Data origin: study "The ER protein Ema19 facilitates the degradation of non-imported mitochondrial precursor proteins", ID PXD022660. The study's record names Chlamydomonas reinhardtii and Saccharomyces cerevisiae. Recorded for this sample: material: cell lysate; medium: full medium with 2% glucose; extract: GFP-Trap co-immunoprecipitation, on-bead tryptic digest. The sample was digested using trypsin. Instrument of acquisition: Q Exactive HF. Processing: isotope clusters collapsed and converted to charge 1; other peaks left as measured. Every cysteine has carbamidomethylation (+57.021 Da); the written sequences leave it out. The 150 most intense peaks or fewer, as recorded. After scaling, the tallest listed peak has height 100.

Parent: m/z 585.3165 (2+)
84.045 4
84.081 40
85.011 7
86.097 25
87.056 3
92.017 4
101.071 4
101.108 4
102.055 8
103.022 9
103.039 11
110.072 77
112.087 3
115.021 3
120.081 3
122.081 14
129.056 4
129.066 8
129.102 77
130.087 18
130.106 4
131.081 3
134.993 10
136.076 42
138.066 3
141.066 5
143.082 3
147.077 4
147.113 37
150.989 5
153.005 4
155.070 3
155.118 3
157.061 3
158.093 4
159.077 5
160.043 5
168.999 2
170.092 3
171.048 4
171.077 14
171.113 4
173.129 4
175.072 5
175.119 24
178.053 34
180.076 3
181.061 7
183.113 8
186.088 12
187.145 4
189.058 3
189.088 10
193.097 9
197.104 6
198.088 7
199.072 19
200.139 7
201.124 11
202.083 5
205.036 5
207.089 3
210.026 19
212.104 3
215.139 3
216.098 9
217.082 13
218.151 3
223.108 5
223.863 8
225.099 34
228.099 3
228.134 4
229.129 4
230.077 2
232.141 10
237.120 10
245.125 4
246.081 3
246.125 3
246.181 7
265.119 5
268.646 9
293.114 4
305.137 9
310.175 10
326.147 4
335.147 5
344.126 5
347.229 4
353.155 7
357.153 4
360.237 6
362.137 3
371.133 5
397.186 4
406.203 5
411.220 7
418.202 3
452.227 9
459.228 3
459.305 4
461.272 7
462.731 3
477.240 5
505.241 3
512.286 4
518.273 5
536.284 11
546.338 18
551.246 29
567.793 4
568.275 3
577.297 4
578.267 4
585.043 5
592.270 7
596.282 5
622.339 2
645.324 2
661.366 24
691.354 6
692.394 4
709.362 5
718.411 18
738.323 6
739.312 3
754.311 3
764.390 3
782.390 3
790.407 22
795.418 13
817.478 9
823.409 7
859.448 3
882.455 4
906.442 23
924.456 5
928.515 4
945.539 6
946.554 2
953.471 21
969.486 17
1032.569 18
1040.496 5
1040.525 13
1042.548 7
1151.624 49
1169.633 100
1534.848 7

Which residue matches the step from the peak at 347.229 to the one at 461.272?
The residue mass of asparagine (N) is 114.043, which matches the gap of 114.043.

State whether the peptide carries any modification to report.
None to report.

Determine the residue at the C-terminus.
Lysine, i.e. K.

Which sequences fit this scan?
HSQVGSINTVK - very strong

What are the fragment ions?
mz,ion
84.045,Q-NH3 immonium
84.081,K-NH3 immonium
86.097,L/I immonium
87.056,N immonium
101.071,Q immonium
101.108,K immonium
110.072,H immonium
129.102,y1-H2O+
130.087,y1-NH3+
130.106,y1-H2O+ isotope
147.113,y1+
197.104,a2+
207.089,b2-H2O+
225.099,b2+
246.125,b5-H2O++
246.181,y2+
335.147,b3-H2O+
347.229,y3+
353.155,b3+
452.227,b4+
461.272,y4+
462.731,b9++
578.267,b6-H2O+
596.282,b6+
691.354,b7-H2O+
709.362,b7+
718.411,y7+
817.478,y8+
823.409,b8+
906.442,b9-H2O+
924.456,b9+
928.515,y9-NH3+
945.539,y9+
1032.569,y10+
1169.633,p+

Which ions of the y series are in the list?
y1, y2, y3, y4, y7, y8, y9 and y10.

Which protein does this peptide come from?
Siderophore iron transporter ENB1 (ENB1, Q08299, Saccharomyces cerevisiae), residues 98 to 108.

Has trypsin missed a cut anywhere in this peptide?
There are none.

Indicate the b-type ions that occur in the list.
b2, b3, b4, b6, b7, b8 and b9.